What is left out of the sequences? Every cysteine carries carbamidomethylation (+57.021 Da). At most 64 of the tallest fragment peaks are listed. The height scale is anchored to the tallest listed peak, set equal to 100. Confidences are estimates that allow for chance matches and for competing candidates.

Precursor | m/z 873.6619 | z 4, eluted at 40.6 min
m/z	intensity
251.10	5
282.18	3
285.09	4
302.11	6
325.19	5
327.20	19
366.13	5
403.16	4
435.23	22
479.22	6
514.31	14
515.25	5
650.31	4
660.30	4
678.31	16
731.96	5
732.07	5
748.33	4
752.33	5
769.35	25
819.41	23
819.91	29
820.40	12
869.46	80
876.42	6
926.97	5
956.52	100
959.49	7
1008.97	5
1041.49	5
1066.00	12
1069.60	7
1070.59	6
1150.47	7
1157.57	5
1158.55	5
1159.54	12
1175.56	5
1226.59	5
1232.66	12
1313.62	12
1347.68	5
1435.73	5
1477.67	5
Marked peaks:
y(4)	514.31
y(8)	869.46
y(8)^2+	435.23
y(10) +GD	1041.49
y(12) +GQ	1226.59
y(13) +S	1313.62
y(16)^2+ +PNL	819.41
y(17)^2+ +N	876.42
y(18)^2+ +T	926.97
y(20)^2+ +DY	1066.00
b(3) +LNV	327.20
b(8)	959.49
b(10) +DT	1175.56
b(10)-H2O	1157.57
b(10)-NH3	1158.55
int. WD	302.11
int. PNL	325.19
int. DTW	403.16
y(16)^2+ M+1	819.91
Candidate: LNVFKNDQDTWDYTNPNLSGQGDPGSNPNKR (highly likely, 90%)
Calculated mass: 3490.6138 Da
Mass error: +1.3 ppm
Explained intensity: 50%
Bond coverage: 12 of 30
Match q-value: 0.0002
Source protein: Heterogeneous nuclear ribonucleoprotein L (HNRNPL, P14866)
Organism: Homo sapiens
Precursor neutral mass: 3490.618 Da

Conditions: The analysed material came from Homo sapiens. Sample conditions: strain: M9-ENL1; material: cell lysate; extract: neutravidin pull-down with biotinylated micheliolide probe. Proteins were cut into peptides with trypsin. Instrument: Q Exactive Plus (fragmentation by HCD).